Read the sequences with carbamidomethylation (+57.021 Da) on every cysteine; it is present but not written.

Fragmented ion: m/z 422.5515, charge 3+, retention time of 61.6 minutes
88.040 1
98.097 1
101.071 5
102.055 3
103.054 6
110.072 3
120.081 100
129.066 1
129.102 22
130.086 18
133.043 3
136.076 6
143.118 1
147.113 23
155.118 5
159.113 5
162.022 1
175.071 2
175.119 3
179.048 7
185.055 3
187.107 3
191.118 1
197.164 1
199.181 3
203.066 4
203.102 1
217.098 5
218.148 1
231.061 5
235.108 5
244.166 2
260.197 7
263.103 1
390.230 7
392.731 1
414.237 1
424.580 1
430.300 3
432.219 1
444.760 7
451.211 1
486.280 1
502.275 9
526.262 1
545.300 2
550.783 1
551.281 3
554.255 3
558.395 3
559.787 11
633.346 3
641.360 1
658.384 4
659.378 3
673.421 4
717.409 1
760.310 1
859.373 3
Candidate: FDDSQDKAVLK [very strong, 99%]
Molecular formula: C55H88N14O20; Monoisotopic mass: 1264.6299 Da; Mass error: +2.2 ppm; Intensity explained: 71%; Bonds covered: 8 of 10; From protein: Carbonic anhydrase 2 (CA2, P00918); Protein positions: 70-80; Stretches of unproven order: S4-Q5, A8-V9
Fragment annotation: 88.040 -> imm. D, 101.071 -> imm. Q, 120.081 -> imm. F, 129.102 -> y1-H2O, 130.086 -> y1-NH3, 147.113 -> y1, 175.071 -> int. DS-CO, 185.055 -> int. DS-H2O, 203.066 -> int. DS, 231.061 -> int. DD, 235.108 -> a2, 260.197 -> y2, 263.103 -> b2, 392.731 -> y7-NH3 2+, 414.237 -> int. DKAV, 430.300 -> y4, 444.760 -> y8 2+, 502.275 -> y9 2+, 550.783 -> y10-H2O 2+, 551.281 -> y10-NH3 2+, 558.395 -> y5, 559.787 -> y10 2+, 673.421 -> y6

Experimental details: Material from Homo sapiens was analysed. Conditions of this sample: material: peripheral blood mononuclear cell nuclear extract; treatment: none (nuclear proteome); extract: nuclear extract, FASP digest; method: label-free, UPS2 spike-in. MS/MS fragmentation: HCD.